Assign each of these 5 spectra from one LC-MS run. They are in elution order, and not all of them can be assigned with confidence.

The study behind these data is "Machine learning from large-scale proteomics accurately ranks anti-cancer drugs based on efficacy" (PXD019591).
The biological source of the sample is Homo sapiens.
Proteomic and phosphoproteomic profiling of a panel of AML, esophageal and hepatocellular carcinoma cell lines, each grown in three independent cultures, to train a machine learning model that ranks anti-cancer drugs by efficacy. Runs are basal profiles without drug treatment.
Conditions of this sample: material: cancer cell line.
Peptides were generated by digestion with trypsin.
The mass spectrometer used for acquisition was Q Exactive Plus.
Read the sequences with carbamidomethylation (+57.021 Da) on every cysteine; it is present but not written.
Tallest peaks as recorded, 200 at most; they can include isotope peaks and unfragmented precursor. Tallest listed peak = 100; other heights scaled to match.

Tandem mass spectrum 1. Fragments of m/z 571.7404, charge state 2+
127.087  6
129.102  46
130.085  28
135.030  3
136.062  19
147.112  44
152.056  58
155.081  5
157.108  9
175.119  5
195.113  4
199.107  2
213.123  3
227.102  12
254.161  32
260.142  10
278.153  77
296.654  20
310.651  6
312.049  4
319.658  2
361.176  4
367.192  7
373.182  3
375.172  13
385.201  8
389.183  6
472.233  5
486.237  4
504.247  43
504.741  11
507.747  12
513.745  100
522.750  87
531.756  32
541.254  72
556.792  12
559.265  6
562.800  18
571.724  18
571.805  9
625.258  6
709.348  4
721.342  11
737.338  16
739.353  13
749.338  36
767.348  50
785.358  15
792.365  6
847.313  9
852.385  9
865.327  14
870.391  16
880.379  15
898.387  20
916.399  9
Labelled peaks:
147.112 → y1
278.153 → y2
504.247 → y4
254.161 → b2
385.201 → b3
472.233 → b4
865.327 → b7
129.102 → y1-H2O
130.085 → y1-NH3
260.142 → y2-H2O
389.183 → y3-H2O
486.237 → y4-H2O
367.192 → b3-H2O
541.254 → b5-H3PO4
319.658 → b6-H3PO4++
767.348 → b7-H3PO4
847.313 → b7-H2O
898.387 → b8-H3PO4
522.750 → parent-H3PO4++
199.107 → PE-CO internal
227.102 → PE internal
Peptide matches:
  RPMSS(+79.97)PEMK (98%)
Molecular formula: C43H76N13O17PS2
Calculated monoisotopic mass: 1141.4661 Da
Protein match: Host cell factor 1 (HCFC1, P51610)

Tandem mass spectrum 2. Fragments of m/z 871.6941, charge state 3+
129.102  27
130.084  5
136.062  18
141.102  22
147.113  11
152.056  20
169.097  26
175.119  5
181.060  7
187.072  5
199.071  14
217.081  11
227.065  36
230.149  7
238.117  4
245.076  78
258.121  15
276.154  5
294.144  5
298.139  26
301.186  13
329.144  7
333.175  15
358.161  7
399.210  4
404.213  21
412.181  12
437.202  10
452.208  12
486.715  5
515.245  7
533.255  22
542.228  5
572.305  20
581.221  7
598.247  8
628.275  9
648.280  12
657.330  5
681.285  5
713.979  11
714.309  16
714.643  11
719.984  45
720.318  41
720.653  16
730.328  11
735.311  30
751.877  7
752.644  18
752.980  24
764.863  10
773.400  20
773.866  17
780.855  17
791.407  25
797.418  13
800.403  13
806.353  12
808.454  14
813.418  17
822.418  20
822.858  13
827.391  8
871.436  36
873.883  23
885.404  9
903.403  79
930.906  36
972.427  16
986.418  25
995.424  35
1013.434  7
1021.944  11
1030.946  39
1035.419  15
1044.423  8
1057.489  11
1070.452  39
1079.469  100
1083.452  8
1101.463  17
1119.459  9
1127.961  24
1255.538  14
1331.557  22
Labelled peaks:
147.113 → y1
276.154 → y2
333.175 → y3
404.213 → y4
533.255 → y5
648.280 → y6
735.311 → y7
806.353 → y8
903.403 → y9
452.208 → y9++
1044.423 → y19++
752.644 → y21+++
245.076 → b2
358.161 → b3
129.102 → y1-H2O
130.084 → y1-NH3
515.245 → y5-H2O
258.121 → y5-H2O++
885.404 → y9-H2O
972.427 → y10-H3PO4
486.715 → y10-H3PO4++
1101.463 → y11-H3PO4
1331.557 → y13-H3PO4
730.328 → y14-H3PO4++
780.855 → y15-H3PO4++
873.883 → y17-H3PO4++
930.906 → y18-H3PO4++
995.424 → y19-H3PO4++
1035.419 → y19-H2O++
1030.946 → y20-H3PO4++
1079.469 → y21-H3PO4++
1119.459 → y21-H2O++
227.065 → b2-H2O
437.202 → b4-H2O
217.081 → a2
141.102 → PA-CO internal
169.097 → PA internal
187.072 → GE internal
230.149 → TK internal
298.139 → PAE internal
412.181 → PAEN internal
598.247 → PAENGE internal
752.980 → y21+++ M+1
Peptide matches:
  EDLPAENGETKTEES(+79.97)PASDEAGEK (98%)
Molecular formula: C102H162N27O51P
Calculated monoisotopic mass: 2612.0651 Da
Protein match: Non-histone chromosomal protein HMG-14 (HMGN1, P05114)

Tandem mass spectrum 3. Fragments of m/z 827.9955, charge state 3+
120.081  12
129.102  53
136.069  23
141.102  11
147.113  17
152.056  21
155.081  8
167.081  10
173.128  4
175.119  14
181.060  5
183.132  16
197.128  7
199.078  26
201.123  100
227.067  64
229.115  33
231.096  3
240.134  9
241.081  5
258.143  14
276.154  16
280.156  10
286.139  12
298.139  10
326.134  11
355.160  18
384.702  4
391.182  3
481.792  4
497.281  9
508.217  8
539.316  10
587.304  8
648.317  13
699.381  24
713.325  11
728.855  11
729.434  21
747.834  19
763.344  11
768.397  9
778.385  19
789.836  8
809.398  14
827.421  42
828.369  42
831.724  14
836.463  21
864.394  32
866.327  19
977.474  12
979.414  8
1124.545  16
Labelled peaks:
147.113 → y1
276.154 → y2
391.182 → y3
648.317 → y5
763.344 → y6
864.394 → y7
977.474 → y8
1124.545 → y9
229.115 → b2
286.139 → b3
129.102 → y1-H2O
747.834 → y13-H3PO4++
355.160 → b4-H2O
201.123 → a2
258.143 → a3
120.081 → immonium F
Peptide matches:
  DLGSTEDGDGT(+79.97)DDFLTDKEDEK (80%)
  DLGS(+79.97)TEDGDGTDDFLTDKEDEK (10%)
Protein match: Surfeit locus protein 2 (SURF2, Q15527)

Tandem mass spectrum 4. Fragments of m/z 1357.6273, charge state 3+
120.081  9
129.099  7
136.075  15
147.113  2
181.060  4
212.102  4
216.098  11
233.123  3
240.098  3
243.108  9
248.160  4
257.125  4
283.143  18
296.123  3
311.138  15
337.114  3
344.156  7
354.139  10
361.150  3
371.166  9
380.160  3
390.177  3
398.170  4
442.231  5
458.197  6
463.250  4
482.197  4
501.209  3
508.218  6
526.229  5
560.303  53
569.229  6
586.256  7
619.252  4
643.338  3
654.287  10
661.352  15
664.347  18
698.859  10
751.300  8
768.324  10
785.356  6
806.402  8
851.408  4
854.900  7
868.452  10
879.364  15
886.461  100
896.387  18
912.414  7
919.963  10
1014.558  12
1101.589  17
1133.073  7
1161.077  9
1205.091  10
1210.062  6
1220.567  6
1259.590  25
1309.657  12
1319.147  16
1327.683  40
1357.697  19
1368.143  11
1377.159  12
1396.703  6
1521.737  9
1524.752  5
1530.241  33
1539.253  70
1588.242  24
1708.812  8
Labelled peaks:
147.113 → y1
248.160 → y2
463.250 → y4
560.303 → y5
661.352 → y6
886.461 → y8
1014.558 → y9
1101.589 → y10
1327.683 → y12
664.347 → y12++
912.414 → y16++
1588.242 → y29++
311.138 → b2
398.170 → b3
526.229 → b4
654.287 → b5
768.324 → b6
896.387 → b7
1220.567 → b10
643.338 → y6-H2O
868.452 → y8-H2O
1396.703 → y13-H3PO4
698.859 → y13-H3PO4++
1524.752 → y14-H3PO4
806.402 → y15-H3PO4++
919.963 → y17-H3PO4++
1133.073 → y21-H3PO4++
1205.091 → y23-H3PO4++
1377.159 → y26-H3PO4++
1539.253 → y29-H3PO4++
380.160 → b3-H2O
508.218 → b4-H2O
751.300 → b6-NH3
879.364 → b7-NH3
283.143 → a2
212.102 → PN internal
216.098 → SQ internal
243.108 → QN internal
257.125 → QQ internal
344.156 → SQQ internal
371.166 → QQN internal
442.231 → PESK internal
458.197 → SQQN internal
120.081 → immonium F
136.075 → immonium Y
Peptide matches:
  FYSQQNQPNLDTQSGPESLLNSQS(+79.97)PESKPQTPSQTK (98%)
Molecular formula: C169H265N48O67P
Calculated monoisotopic mass: 4069.8542 Da
Protein match: Zinc finger MYM-type protein 3 (ZMYM3, Q14202)

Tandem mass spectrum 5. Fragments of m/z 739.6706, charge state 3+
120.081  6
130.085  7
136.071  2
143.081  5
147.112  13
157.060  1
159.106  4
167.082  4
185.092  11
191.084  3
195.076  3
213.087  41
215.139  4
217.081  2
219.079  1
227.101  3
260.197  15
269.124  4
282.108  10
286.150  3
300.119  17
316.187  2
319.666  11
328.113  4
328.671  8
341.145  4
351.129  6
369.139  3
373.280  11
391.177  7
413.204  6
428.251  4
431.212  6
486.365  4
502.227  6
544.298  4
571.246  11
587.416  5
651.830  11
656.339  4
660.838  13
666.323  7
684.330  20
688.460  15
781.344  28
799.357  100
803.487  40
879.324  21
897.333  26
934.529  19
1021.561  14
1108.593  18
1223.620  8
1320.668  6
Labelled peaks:
147.112 → y1
260.197 → y2
373.280 → y3
486.365 → y4
587.416 → y5
688.460 → y6
803.487 → y7
934.529 → y8
1021.561 → y9
1108.593 → y10
1223.620 → y11
1320.668 → y12
660.838 → y12++
286.150 → b2
502.227 → b4
897.333 → b7
130.085 → y1-NH3
651.830 → y12-H2O++
269.124 → b2-NH3
571.246 → b5-H3PO4
684.330 → b6-H3PO4
799.357 → b7-H3PO4
879.324 → b7-H2O
185.092 → DP-CO internal
191.084 → SM-CO internal
213.087 → DP internal
215.139 → TL internal
217.081 → SE internal
219.079 → SM internal
282.108 → PDS-H2O internal
300.119 → PDS internal
316.187 → TTL internal
328.113 → DPD internal
431.212 → DTTL internal
Peptide matches:
  ERSES(+79.97)LDPDSSMDTTLILK (90%)
  ERS(+79.97)ESLDPDSSMDTTLILK (5%)
Molecular formula: C88H150N23O39PS
Calculated monoisotopic mass: 2215.9920 Da
Protein match: Centrosomal protein of 170 kDa (CEP170, Q5SW79)